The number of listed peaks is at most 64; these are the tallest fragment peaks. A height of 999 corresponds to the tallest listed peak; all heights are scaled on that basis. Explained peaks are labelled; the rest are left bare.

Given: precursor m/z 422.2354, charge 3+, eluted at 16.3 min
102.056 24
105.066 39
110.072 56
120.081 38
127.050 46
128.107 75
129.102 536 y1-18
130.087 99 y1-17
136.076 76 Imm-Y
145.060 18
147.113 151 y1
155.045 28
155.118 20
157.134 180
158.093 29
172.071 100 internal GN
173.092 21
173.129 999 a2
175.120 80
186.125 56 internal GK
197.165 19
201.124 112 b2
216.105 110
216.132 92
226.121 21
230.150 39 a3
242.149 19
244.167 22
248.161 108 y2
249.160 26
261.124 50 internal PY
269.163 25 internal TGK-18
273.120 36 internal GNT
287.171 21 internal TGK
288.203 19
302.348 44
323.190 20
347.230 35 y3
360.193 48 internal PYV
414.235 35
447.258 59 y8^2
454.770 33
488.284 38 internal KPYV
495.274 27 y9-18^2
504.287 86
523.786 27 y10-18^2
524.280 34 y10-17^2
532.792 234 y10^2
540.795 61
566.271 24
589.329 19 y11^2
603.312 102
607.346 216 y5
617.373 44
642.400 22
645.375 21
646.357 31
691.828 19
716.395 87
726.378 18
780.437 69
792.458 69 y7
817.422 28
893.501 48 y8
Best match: SIGNTGKPYVTK
Assignment confidence: secure
Modified residues: none
Molecular formula: C56H93N15O18
Theoretical neutral mass: 1263.6823 Da
Matched intensity: 65%
Observed mass: 1263.684 Da

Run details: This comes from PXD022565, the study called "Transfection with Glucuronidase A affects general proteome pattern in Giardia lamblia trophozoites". Source organism: Giardia duodenalis assemblage B. Sample details: strain: WBC6; material: trophozoites; genotype: wild type (untransfected); medium: modified TYI-S-33. Proteins were proteolysed with trypsin. The fragmentation method was HCD, and the measurements were made on Q Exactive HF.